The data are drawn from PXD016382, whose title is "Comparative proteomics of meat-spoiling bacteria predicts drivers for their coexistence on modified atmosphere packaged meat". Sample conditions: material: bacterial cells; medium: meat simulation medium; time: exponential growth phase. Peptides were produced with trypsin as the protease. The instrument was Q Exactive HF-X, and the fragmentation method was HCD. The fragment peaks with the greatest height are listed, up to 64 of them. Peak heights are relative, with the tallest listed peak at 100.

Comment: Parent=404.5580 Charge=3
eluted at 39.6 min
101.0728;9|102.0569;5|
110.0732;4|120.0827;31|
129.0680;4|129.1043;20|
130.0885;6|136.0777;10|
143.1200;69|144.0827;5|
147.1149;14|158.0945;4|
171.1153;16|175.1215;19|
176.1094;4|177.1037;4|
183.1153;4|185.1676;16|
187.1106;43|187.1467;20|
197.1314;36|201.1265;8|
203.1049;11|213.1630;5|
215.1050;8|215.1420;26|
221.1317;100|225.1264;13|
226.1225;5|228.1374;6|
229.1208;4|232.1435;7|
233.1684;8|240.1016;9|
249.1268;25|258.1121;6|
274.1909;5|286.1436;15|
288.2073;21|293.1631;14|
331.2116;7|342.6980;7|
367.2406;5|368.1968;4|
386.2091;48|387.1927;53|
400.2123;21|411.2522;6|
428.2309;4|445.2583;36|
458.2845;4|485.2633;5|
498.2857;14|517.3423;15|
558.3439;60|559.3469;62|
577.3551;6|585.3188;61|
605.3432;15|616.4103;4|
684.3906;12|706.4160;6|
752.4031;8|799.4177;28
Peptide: ELGIDVSSHVR
Match confidence: near certain, 99%
Matched intensity: 23% | Bond coverage: 8 of 10 | Precursor neutral mass: 1210.652 Da | Order not fixed by the main ion series: E1-L2, G3-I4
Ion assignments:
101.0728;9 (?)|102.0569;5 (a1)|
110.0732;4 (imm(H))|120.0827;31 (?)|
129.0680;4 (?)|129.1043;20 (?)|
130.0885;6 (?)|136.0777;10 (?)|
143.1200;69 (?)|144.0827;5 (?)|
147.1149;14 (?)|158.0945;4 (y1-NH3)|
171.1153;16 (?)|175.1215;19 (y1)|
176.1094;4 (?)|177.1037;4 (?)|
183.1153;4 (?)|185.1676;16 (?)|
187.1106;43 (?)|187.1467;20 (?)|
197.1314;36 (?)|201.1265;8 (?)|
203.1049;11 (?)|213.1630;5 (?)|
215.1050;8 (?)|215.1420;26 (a2)|
221.1317;100 (?)|225.1264;13 (b2-H2O)|
226.1225;5 (?)|228.1374;6 (?)|
229.1208;4 (?)|232.1435;7 (?)|
233.1684;8 (?)|240.1016;9 (?)|
249.1268;25 (?)|258.1121;6 (?)|
274.1909;5 (y2)|286.1436;15 (int. GID)|
288.2073;21 (?)|293.1631;14 (y5 2+)|
331.2116;7 (?)|342.6980;7 (y6 2+)|
367.2406;5 (?)|368.1968;4 (?)|
386.2091;48 (?)|387.1927;53 (?)|
400.2123;21 (y7 2+)|411.2522;6 (y3)|
428.2309;4 (?)|445.2583;36 (?)|
458.2845;4 (?)|485.2633;5 (y9 2+)|
498.2857;14 (y4)|517.3423;15 (?)|
558.3439;60 (?)|559.3469;62 (?)|
577.3551;6 (?)|585.3188;61 (y5)|
605.3432;15 (?)|616.4103;4 (?)|
684.3906;12 (y6)|706.4160;6 (?)|
752.4031;8 (?)|799.4177;28 (y7)